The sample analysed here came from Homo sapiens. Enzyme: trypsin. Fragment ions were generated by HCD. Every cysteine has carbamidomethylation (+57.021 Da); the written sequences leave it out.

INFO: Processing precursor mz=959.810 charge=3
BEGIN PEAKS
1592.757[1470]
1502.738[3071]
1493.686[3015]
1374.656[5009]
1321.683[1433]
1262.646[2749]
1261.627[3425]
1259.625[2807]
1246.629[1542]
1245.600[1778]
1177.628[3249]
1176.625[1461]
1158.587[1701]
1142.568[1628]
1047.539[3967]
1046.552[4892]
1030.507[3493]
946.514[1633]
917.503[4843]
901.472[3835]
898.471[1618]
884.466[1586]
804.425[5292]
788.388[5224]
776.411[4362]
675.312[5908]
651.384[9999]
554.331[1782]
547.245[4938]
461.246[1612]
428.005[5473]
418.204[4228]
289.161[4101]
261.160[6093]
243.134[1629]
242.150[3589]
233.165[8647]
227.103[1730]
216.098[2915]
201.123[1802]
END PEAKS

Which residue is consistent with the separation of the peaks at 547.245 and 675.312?
Gap 128.067: glutamine (Q), residue mass 128.059.

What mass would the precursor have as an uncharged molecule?
By the relation M = (m/z − 1.00728) × 3, M is 2876.408 Da.

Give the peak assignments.
289.161 = y2 +NR; 418.204 = y3 +E; 547.245 = y4 +E; 675.312 = y5 +Q; 788.388 = y6 +L; 901.472 = y7 +L; 1030.507 = y8 +E; 1158.587 = y9 +Q; 1259.625 = y10 +T; 1374.656 = y11 +D; 1047.539 = b9; 1262.646 = b11 +SQ; 1245.600 = b11-17

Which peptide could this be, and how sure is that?
* [+42.0106]-LTKDFSALESQLQDTQELLQEENR, high

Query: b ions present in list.
b9 and b11.